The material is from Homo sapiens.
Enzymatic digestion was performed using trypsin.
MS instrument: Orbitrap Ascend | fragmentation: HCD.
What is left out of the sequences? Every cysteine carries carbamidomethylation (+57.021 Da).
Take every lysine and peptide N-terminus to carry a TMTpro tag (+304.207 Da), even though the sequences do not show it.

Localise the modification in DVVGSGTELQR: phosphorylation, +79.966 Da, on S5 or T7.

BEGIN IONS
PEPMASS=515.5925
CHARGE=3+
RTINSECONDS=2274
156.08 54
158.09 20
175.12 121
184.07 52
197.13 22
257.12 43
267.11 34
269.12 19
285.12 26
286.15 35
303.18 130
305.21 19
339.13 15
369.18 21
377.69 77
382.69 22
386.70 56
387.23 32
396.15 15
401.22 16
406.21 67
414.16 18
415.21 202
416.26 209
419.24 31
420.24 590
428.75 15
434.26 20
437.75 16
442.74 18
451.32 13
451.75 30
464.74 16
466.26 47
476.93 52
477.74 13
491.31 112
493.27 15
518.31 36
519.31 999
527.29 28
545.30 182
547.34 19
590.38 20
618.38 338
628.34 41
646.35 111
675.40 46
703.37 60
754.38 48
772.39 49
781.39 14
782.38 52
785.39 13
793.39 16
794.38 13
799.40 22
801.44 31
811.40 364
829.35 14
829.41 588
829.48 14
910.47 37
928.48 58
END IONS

On the basis of y5 at 646.35 and y6 at 703.37, the site that fits is S5, not T7. The residue carrying it is S5: DVVGS[+79.9663]GTELQR.

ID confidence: 0.99
Marked peaks:
| m/z | ion |
|---|---|
| 158.09 | y1-NH3 |
| 175.12 | y1 |
| 286.15 | y2-NH3 |
| 303.18 | y2 |
| 305.21 | cleaved tag |
| 386.70 | y7-H3PO4 2+ |
| 415.21 | y8-H3PO4 2+ |
| 416.26 | y3 |
| 420.24 | b1 |
| 464.74 | y9-H3PO4 2+ |
| 491.31 | a2 |
| 519.31 | b2 |
| 527.29 | y4-H2O |
| 545.30 | y4 |
| 590.38 | a3 |
| 618.38 | b3 |
| 628.34 | y5-H2O |
| 646.35 | y5 |
| 675.40 | b4 |
| 703.37 | y6 |
| 772.39 | y7-H3PO4 |
| 801.44 | b6-H3PO4 |
| 829.41 | y8-H3PO4 |
| 928.48 | y9-H3PO4 |